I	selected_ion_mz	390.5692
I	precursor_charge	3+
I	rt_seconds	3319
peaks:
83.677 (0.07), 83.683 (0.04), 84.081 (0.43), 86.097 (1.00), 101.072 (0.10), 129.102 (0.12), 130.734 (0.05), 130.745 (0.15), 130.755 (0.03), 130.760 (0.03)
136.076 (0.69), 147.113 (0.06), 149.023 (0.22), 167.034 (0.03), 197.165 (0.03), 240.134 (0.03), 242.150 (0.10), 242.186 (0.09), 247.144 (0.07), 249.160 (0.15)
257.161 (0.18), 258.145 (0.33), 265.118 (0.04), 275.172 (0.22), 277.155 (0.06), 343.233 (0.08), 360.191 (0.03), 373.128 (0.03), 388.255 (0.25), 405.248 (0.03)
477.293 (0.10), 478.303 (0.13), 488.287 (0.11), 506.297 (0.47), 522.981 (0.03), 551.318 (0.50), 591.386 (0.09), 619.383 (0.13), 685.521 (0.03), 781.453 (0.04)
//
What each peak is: 147.113 = y1 +K, 275.172 = y2 +Q, 388.255 = y3 +L, 551.318 = y4 +Y, 619.383 = b5, 129.102 = y1-18, 257.161 = y2-18, 258.145 = y2-17, 591.386 = a5, 242.150 = internal LQ, 249.160 = internal YL-28, 265.118 = internal TY, 277.155 = internal YL, 405.248 = internal KYL, 506.297 = internal LTYK, 84.081 = K-17 immonium, 86.097 = L/I immonium, 101.072 = Q immonium, 136.076 = Y immonium
Best candidate: ILTYKYLQK [0.99]
Modified residues: none
Calculated monoisotopic mass: 1168.6856 Da
Precursor error: +0.1 ppm
Backbone bonds with an ion: 4 of 8
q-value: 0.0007
Protein's organism: Homo sapiens
Residues the ladder does not order: I1-K5

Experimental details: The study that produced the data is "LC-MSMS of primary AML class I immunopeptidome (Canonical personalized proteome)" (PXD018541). Organism: Homo sapiens. Conditions of this sample: material: leukemic blasts; clinical group: acute myeloid leukemia; extract: MHC class I peptides. Enzyme field: none; sample not digested. What were the spectra measured on? Q Exactive HF.